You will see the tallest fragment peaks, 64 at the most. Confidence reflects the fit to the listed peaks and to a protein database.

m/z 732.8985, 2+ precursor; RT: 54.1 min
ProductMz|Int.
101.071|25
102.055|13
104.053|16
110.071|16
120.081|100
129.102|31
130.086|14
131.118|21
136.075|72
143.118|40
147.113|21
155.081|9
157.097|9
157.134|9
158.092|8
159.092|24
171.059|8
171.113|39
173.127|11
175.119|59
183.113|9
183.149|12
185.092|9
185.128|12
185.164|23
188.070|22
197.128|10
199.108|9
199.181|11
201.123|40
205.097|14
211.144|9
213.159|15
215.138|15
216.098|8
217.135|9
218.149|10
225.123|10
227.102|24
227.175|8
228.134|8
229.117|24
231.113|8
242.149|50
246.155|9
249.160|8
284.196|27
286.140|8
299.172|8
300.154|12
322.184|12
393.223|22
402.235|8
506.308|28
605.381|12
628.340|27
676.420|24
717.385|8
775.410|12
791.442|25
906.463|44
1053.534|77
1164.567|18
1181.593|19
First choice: GLLQFDDAVLAFR
Confidence: 0.99
Next best: none
Modifications: none | Formula: C68H105N17O19 | Calculated mass: 1463.7773 Da | Intensity explained: 54% | Backbone bonds with an ion: 11 of 12 | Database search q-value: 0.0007 | Protein: Uncharacterized protein (PCOR1329_LOCUS20324, A0ABN9RIW6) | Position in protein: 375-387 | Observed mass: 1463.782 Da | Order not fixed by the main ion series: G1-L2
Matched peaks: immonium F 120.081; y9 1053.534; y1 175.119; int(LQ) 242.149; y8 906.463; a2 143.118; b2 171.113; y4 506.308; b3 284.196; immonium Q 101.071; y7 791.442; y6 676.420; int(VL-CO) 185.164; y3 393.223; y10 1181.593; y10-NH3 1164.567; int(VL) 213.159; int(LA) 185.128; y2 322.184; y5 605.381; int(LL-CO) 199.181; int(LA-CO) 157.134; int(LL) 227.175; y1-NH3 158.092; int(DAV) 286.140

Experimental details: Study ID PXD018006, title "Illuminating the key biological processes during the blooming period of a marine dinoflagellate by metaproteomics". The sample material stems from Prorocentrum donghaiense. The sample: material: cells (field phytoplankton); setting: coastal sea, dinoflagellate bloom area; extract: tryptic peptides, high-pH reversed-phase fraction. Proteins were proteolysed with trypsin. Data were collected with HCD fragmentation on Q Exactive HF.